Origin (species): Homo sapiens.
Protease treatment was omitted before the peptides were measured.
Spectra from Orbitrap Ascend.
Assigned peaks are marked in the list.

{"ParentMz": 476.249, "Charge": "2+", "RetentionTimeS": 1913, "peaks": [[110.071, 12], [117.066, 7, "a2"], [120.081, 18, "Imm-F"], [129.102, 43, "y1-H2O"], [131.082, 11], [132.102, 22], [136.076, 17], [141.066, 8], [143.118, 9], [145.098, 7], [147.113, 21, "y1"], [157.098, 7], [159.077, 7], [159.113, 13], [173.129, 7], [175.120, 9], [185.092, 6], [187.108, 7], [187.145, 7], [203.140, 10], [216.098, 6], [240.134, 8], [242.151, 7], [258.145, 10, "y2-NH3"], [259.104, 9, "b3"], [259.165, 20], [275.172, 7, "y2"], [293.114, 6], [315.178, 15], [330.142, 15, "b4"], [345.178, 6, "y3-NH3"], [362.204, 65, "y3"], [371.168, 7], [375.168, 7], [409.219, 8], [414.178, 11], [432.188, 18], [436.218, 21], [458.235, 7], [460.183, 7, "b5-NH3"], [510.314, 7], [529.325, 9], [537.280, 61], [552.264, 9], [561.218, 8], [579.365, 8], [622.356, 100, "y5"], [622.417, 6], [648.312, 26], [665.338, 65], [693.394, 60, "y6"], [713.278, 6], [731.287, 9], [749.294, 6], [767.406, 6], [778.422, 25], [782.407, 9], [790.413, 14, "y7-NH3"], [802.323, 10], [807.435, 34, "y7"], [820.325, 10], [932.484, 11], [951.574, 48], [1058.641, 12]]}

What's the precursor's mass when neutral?
950.483 Da [(m/z − 1.00728) × 2].

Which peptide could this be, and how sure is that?
GSNAFISQK, probability 99%

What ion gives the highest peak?
The peak at m/z 622.356 is the ion y5, which here means the last 5 residues (FISQK), charge 1+.

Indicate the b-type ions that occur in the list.
b3 and b4.